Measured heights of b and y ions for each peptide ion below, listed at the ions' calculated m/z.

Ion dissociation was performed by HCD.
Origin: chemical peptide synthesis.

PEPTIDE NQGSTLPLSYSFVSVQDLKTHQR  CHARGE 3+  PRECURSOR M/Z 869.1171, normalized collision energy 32
175.119 206 y(1)
243.109 587 b(2)
300.130 174 b(3)
303.178 95 y(2)
440.236 159 y(3)
541.284 270 y(4)
601.294 63 b(6)
669.379 206 y(5)
772.913 111 y(13)^2
782.463 301 y(6)
854.444 127 y(14)^2
897.490 159 y(7)
897.960 190 y(15)^2
898.463 349 b(9)
954.502 95 y(16)^2
1003.029 999 y(17)^2
1025.549 285 y(8)
1059.571 190 y(18)^2
1124.617 190 y(9)
1182.121 127 y(21)^2
1211.649 491 y(10)
1310.718 254 y(11)
1457.786 79 y(12)
1544.818 174 y(13)

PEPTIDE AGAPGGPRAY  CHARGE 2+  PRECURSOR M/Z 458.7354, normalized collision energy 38
129.066 230 b(2)
182.081 20 y(1)
200.103 60 b(3)
359.188 749 y(7)^2
368.198 30 b(9)^2
506.272 80 y(4)
563.294 230 y(5)
620.315 999 y(6)
717.368 380 y(7)
788.405 10 y(8)
845.426 20 y(9)

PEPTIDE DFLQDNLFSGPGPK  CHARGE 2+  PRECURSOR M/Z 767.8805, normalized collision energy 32
147.113 40 y(1)
244.166 100 y(2)
263.103 869 b(2)
301.187 40 y(3)
376.187 150 b(3)
398.240 350 y(4)
455.261 420 y(5)
504.245 50 b(4)
542.293 529 y(6)
580.291 30 y(11)^2
636.833 30 y(12)^2
689.362 759 y(7)
802.446 280 y(8)
846.399 40 b(7)
916.489 400 y(9)
1031.516 999 y(10)
1159.574 549 y(11)
1272.658 140 y(12)

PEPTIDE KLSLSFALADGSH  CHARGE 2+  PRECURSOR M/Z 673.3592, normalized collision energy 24
156.077 999 y(1)
300.130 999 y(3)
486.194 500 y(5)
904.416 500 y(9)
1104.532 999 y(11)

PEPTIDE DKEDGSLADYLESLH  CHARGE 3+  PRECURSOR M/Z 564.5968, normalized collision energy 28
156.077 500 y(1)
244.129 50 b(2)
269.161 120 y(2)
299.663 100 y(5)^2
316.630 20 b(6)^2
356.193 300 y(3)
373.172 110 b(3)
381.195 170 y(6)^2
408.690 100 b(8)^2
438.709 40 y(7)^2
466.204 150 b(9)^2
485.235 999 y(4)
488.199 90 b(4)
545.220 60 b(5)
547.735 40 b(10)^2
598.320 879 y(5)
632.252 480 b(6)
745.336 579 b(7)
761.383 390 y(6)
816.373 160 b(8)
876.410 609 y(7)
931.400 689 b(9)
947.447 230 y(8)
1094.464 260 b(10)

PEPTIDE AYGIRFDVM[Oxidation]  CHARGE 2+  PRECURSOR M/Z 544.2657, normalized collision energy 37
166.053 605 y(1)
235.108 131 b(2)
265.122 101 y(2)
292.129 121 b(3)
561.314 111 b(5)
683.318 91 y(5)
708.383 20 b(6)
796.402 61 y(6)
823.410 999 b(7)
853.424 545 y(7)
922.478 101 b(8)
1016.487 30 y(8)

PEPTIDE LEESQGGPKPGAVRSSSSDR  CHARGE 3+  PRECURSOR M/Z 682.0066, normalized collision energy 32
175.119 266 y(1)
243.134 366 b(2)
372.177 133 b(3)
459.209 67 b(4)
559.781 400 y(11)^2
672.355 266 y(13)^2
700.866 333 y(14)^2
729.376 999 y(15)^2
793.406 266 y(16)^2
836.922 466 y(17)^2
893.444 100 y(8)
901.443 400 y(18)^2
935.451 166 b(19)^2
965.964 67 y(19)^2

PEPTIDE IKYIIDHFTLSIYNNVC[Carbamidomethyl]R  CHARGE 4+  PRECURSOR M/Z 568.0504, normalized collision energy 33
175.119 220 y(1)
217.613 30 y(3)^2
242.186 230 b(2)
274.634 10 y(4)^2
331.656 30 y(5)^2
335.150 709 y(2)
405.250 100 b(3)
413.187 40 y(6)^2
434.218 470 y(3)
442.255 30 b(7)^2
513.245 30 y(8)^2
515.790 50 b(8)^2
518.334 50 b(4)
548.261 689 y(4)
566.313 170 b(9)^2
622.856 120 b(10)^2
631.418 20 b(5)
662.304 999 y(5)
666.372 400 b(11)^2
722.914 80 b(12)^2
746.445 40 b(6)
804.445 30 b(13)^2
825.367 270 y(6)
883.504 70 b(7)
938.451 10 y(7)
1025.483 10 y(8)
1030.572 40 b(8)
1131.620 50 b(9)
1244.704 10 b(10)
1331.736 90 b(11)
1444.820 10 b(12)